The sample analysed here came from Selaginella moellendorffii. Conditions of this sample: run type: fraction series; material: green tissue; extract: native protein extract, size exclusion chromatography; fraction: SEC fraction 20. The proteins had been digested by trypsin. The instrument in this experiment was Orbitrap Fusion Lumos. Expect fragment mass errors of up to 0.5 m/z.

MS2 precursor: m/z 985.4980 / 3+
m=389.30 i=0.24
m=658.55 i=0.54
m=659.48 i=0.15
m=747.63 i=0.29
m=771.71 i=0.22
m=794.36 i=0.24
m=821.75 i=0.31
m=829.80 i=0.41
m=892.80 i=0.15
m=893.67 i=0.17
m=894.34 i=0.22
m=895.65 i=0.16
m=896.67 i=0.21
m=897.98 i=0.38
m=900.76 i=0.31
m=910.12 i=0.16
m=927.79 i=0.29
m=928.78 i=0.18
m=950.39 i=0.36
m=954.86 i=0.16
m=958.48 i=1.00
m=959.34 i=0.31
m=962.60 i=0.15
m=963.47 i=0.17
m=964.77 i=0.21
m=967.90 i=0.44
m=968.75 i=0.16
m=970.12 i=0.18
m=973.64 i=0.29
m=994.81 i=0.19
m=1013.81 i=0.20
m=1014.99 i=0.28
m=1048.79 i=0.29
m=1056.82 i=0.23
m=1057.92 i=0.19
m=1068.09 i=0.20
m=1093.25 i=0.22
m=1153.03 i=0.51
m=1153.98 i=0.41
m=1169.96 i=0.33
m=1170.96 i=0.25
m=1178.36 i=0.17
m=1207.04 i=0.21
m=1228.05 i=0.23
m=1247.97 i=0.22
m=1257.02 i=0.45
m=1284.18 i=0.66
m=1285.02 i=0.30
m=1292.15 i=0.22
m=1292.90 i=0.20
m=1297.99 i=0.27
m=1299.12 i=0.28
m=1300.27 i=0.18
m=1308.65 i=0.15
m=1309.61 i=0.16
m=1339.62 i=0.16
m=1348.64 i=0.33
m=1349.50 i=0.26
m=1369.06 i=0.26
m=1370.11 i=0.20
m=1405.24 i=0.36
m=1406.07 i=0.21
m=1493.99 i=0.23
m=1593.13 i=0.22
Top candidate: (-17.03)-QILSHAFDVEEQIVDSM(+15.99)LEGNGVAIIK
Reliability: firm, 99%
Lower-ranked matches: nothing close
Elemental formula: C130H208N32O44S | Error: -0.7 ppm | Explained intensity: 14%
Assigned peaks:
747.63 → b13++
771.71 → y8
897.98 → b16++
900.76 → y9
962.60 → b17-H2O++
1013.81 → y10
1178.36 → b21++
1207.04 → b22++
1309.61 → y24++
1348.64 → b25++